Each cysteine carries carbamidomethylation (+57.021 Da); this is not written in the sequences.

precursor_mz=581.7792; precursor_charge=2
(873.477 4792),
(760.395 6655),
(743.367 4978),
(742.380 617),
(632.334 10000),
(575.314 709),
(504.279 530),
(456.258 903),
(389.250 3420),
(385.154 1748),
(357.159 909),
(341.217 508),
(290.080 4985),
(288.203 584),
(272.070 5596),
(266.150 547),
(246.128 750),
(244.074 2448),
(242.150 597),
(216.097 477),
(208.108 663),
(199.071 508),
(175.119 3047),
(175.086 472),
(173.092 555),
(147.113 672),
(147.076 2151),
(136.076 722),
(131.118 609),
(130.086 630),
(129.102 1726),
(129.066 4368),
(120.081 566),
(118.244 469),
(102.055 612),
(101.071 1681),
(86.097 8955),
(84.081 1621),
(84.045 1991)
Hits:
1) ECIQGADTIR (prob. 0.99)
PTMs: only the fixed ones
Calculated monoisotopic mass: 1161.5448 Da
Share of listed intensity explained: 79%
Cleavages seen: 8 of 9
Protein's organism: Mus musculus
Precursor neutral mass: 1161.544 Da
Assigned peaks: 84.045: Imm-E-H2O, 86.097: Imm-L/I, 101.071: Imm-Q, 102.055: a1, 129.066: int. GA, 175.119: y1, 242.150: int. IQ, 272.070: b2-H2O, 288.203: y2, 290.080: b2, 385.154: b3-H2O, 389.250: y3, 504.279: y4, 575.314: y5, 632.334: y6, 742.380: y7-H2O, 743.367: y7-NH3, 760.395: y7, 873.477: y8

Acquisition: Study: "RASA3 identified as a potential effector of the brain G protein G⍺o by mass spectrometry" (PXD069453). Sample from Mus musculus. Recorded for this sample: material: whole brain lysate immunoprecipitate; treatment: control IgG IP; extract: gel plug in-gel tryptic digest. The sample was digested using trypsin. Mass spectrometer: Q Exactive Plus.